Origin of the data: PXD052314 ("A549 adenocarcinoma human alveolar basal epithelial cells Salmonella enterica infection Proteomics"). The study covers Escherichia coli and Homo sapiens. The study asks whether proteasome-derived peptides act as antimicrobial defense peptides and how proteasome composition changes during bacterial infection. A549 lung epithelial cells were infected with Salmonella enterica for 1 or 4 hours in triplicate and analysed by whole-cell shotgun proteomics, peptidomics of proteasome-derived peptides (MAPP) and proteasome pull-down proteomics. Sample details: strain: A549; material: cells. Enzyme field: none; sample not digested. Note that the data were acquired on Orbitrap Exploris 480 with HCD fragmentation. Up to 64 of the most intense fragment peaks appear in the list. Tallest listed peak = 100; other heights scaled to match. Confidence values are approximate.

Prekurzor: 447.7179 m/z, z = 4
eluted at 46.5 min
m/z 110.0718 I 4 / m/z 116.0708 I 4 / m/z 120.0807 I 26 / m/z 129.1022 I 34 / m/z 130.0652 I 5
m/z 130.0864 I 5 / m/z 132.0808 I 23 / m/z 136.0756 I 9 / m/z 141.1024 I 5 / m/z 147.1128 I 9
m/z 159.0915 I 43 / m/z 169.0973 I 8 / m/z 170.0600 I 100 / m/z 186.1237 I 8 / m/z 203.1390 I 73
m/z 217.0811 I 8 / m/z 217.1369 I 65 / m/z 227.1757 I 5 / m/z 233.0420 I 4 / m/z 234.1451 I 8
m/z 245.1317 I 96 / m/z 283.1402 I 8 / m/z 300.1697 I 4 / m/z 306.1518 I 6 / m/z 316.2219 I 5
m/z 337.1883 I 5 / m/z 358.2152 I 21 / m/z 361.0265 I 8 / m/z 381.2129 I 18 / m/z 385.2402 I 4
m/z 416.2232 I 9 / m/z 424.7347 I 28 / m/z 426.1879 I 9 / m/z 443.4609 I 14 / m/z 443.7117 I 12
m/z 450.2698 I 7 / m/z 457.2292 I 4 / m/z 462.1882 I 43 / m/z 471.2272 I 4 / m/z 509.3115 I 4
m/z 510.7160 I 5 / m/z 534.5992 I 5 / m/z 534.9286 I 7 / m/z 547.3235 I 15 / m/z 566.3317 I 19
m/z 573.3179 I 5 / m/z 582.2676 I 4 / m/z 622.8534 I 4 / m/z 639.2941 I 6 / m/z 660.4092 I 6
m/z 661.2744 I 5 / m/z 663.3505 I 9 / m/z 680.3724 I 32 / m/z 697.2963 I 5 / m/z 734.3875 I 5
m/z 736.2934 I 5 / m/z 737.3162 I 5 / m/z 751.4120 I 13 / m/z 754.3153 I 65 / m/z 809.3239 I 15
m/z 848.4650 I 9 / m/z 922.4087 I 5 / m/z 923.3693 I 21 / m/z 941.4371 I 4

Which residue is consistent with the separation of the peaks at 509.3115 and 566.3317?
The two peaks differ by 57.0202; this matches glycine (G), residue mass 57.0215.

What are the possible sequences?
WGDRYFDPANGKFSK (99%)

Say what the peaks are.
147.1128: y1+, 234.1451: y2+, 381.2129: y3+, 509.3115: y4+, 566.3317: y5+, 680.3724: y6+, 751.4120: y7+, 848.4650: y8+, 424.7347: y8++, 534.5992: y14+++, 129.1022: y1-H2O+, 130.0864: y1-NH3+, 663.3505: y6-NH3+, 734.3875: y7-NH3+, 416.2232: y8-NH3++, 661.2744: b5-NH3+, 923.3693: b7-NH3+, 462.1882: b7-NH3++, 510.7160: b8-NH3++, 443.4609: parent-NH3++++, 283.1402: int. PAN, 300.1697: int. NGK, 582.2676: int. DRYF, 120.0807: imm(F), 136.0756: imm(Y), 159.0915: imm(W), 443.7117: parent-NH3++++ isotope, 534.9286: y14+++ isotope